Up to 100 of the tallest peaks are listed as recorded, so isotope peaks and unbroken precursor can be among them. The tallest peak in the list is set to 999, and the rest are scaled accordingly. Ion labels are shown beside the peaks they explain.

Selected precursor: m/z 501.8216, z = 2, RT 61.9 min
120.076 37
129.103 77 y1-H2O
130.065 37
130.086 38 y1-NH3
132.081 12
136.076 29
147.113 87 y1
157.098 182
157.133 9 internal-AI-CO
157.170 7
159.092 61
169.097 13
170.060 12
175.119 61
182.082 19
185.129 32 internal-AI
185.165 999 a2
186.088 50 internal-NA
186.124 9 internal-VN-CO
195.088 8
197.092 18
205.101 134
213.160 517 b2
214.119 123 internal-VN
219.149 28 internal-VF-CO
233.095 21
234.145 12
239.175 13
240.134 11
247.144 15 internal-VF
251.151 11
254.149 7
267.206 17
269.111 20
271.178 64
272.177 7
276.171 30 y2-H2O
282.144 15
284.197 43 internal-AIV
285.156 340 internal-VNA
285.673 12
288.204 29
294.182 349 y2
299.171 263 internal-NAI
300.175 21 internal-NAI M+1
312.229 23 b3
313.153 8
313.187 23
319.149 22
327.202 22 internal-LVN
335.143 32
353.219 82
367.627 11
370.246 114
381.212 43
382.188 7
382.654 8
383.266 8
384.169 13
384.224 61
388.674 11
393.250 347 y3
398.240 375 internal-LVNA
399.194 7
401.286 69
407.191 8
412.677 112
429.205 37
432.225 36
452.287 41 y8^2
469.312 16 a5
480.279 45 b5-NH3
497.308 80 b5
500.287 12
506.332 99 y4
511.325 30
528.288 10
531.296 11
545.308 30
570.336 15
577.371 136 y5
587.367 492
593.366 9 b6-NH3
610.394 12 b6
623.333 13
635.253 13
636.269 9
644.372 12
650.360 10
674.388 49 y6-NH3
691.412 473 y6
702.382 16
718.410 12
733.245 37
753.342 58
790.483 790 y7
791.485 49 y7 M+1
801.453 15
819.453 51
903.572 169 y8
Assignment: VLVNAIVFK
Confidence: 99%
Formula: C49H83N11O11; Calculated monoisotopic mass: 1001.6274 Da; Mass error: +1.3 ppm; Explained intensity: 70%; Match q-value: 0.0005; Taxon: Gallus gallus; Observed mass: 1001.629 Da; Termini: one end was not made by the enzyme; Order not shown by the fragments: none

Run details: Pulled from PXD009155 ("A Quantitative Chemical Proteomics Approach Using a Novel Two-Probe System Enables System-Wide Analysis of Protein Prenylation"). The study covers Homo sapiens and Mus musculus. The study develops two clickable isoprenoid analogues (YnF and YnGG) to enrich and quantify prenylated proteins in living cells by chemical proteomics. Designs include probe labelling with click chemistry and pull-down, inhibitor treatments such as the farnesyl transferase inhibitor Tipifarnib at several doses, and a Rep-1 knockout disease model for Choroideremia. Cleaved with trypsin. Recorded on Q Exactive.